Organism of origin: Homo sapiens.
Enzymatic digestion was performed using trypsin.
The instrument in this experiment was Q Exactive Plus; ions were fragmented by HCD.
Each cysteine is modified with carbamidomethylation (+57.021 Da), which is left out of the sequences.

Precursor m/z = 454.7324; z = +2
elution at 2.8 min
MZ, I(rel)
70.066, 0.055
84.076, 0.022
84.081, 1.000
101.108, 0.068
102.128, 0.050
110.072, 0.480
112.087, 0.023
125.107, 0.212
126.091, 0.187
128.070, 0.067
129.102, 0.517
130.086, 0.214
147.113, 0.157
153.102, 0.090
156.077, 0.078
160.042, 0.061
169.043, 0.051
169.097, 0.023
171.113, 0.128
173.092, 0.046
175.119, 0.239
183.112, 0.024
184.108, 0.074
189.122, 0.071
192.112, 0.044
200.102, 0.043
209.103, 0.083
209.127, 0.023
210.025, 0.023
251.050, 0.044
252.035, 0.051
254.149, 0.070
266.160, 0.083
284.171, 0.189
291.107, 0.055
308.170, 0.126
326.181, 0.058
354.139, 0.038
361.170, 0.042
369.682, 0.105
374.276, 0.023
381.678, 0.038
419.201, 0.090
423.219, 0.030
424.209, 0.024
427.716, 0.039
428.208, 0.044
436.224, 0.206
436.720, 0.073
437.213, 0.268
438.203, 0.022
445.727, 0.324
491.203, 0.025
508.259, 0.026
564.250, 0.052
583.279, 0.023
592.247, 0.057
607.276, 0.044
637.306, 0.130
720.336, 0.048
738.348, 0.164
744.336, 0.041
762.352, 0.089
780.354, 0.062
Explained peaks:
mz,ion
147.113,y1+ +K
284.171,y2+ +H
508.259,y4+ +SH
637.306,y5+ +E
738.348,y6+ +T
369.682,y6++
171.113,b1+ +[Acetyl]-K
762.352,b6+
381.678,b6++
129.102,y1-H2O+
130.086,y1-NH3+
266.160,y2-H2O+
720.336,y6-H2O+
361.170,y6-NH3++
254.149,b2-H2O+
607.276,b5-H2O+
744.336,b6-H2O+
445.727,parent-H2O++
354.139,internal-ESH
491.203,internal-ESHH
84.081,immonium K-NH3
101.108,immonium K
110.072,immonium H
Sequence: [Acetyl]-KTESHHK
Reliability: strong
Mods: acetylation on the N-terminus
Calculated monoisotopic mass: 907.4512 Da
Error: -1.0 ppm
Intensity explained: 58%
Cleavages seen: 5 of 6
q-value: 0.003
Order not shown by the fragments: S4-H5